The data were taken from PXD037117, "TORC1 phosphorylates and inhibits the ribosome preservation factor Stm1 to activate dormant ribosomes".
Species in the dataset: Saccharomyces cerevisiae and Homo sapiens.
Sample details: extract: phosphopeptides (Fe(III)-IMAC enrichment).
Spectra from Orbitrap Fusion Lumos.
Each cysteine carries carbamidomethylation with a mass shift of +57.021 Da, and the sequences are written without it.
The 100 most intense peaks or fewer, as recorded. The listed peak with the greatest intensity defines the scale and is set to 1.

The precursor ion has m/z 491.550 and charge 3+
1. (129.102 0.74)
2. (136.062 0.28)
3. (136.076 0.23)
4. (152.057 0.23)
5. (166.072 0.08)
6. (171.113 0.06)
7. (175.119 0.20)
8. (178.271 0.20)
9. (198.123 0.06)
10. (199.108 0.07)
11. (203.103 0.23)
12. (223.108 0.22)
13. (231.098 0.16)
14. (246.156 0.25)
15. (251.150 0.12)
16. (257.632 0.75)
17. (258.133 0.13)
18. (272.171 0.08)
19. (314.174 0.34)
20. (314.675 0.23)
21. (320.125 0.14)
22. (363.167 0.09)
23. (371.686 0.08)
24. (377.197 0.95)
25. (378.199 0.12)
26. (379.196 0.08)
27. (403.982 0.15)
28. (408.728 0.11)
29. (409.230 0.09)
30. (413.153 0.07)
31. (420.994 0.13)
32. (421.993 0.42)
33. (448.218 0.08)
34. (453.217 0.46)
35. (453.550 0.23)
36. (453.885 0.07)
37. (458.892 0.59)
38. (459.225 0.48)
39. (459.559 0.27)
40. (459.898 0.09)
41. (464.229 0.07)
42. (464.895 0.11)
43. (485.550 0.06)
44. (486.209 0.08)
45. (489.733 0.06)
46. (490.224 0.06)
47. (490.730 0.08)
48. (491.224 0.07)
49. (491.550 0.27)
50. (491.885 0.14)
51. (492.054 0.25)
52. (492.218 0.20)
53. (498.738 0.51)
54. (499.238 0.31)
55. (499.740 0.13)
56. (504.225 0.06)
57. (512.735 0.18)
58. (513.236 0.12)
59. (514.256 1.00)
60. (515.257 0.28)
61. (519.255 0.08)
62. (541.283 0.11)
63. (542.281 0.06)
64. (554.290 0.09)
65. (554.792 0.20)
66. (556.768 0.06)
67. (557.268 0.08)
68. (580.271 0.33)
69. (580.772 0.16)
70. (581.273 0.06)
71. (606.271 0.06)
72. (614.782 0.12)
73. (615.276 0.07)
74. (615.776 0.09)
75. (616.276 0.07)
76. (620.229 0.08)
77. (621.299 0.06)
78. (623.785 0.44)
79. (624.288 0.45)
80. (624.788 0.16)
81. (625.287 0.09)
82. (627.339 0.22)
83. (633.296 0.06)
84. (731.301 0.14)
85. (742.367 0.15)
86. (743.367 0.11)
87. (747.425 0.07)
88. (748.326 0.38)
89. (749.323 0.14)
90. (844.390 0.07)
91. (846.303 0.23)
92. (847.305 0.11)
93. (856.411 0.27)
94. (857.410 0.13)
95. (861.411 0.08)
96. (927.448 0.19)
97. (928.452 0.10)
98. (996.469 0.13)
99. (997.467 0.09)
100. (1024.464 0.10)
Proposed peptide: KSYS(+79.97)ANDLHMAR
Match confidence: 0.99
Molecular formula: C58H94N19O22PS; Explained intensity: 64%; Bond coverage: 9 of 11; Precursor neutral mass: 1471.628 Da; Residues the ladder does not order: K1-Y3
Peaks accounted for:
| m/z | ion |
|---|---|
| 136.076 | immonium Y |
| 175.119 | y1 |
| 198.123 | b2-H2O |
| 199.108 | b2-NH3 |
| 246.156 | y2 |
| 251.150 | int(LH) |
| 257.632 | y4^2 |
| 258.133 | y4^2 isotope |
| 314.174 | y5^2 |
| 314.675 | y5^2 isotope |
| 371.686 | y6^2 |
| 377.197 | y3 |
| 378.199 | y3 isotope |
| 379.196 | b3 |
| 448.218 | b4-H3PO4 |
| 458.892 | precursor-H3PO4^3 |
| 459.225 | precursor-H3PO4^3 isotope |
| 459.559 | precursor-H3PO4^3 2nd isotope |
| 459.898 | precursor-H3PO4^3 3rd isotope |
| 464.229 | y8^2 |
| 485.550 | precursor-H2O^3 |
| 491.550 | precursor^3 |
| 491.885 | precursor^3 isotope |
| 492.218 | precursor^3 2nd isotope |
| 498.738 | y9-H3PO4^2 |
| 499.238 | y9-H3PO4^2 isotope |
| 499.740 | y9-H3PO4^2 2nd isotope |
| 514.256 | y4 |
| 515.257 | y4 isotope |
| 519.255 | b5-H3PO4 |
| 580.271 | y10-H3PO4^2 |
| 580.772 | y10-H3PO4^2 isotope |
| 581.273 | y10-H3PO4^2 2nd isotope |
| 623.785 | y11-H3PO4^2 |
| 624.288 | y11-H3PO4^2 isotope |
| 624.788 | y11-H3PO4^2 2nd isotope |
| 625.287 | y11-H3PO4^2 3rd isotope |
| 627.339 | y5 |
| 633.296 | b6-H3PO4 |
| 742.367 | y6 |
| 743.367 | y6 isotope |
| 748.326 | b7-H3PO4 |
| 749.323 | b7-H3PO4 isotope |
| 846.303 | b7 |
| 847.305 | b7 isotope |
| 856.411 | y7 |
| 857.410 | y7 isotope |
| 861.411 | b8-H3PO4 |
| 927.448 | y8 |
| 928.452 | y8 isotope |
| 996.469 | y9-H3PO4 |
| 997.467 | y9-H3PO4 isotope |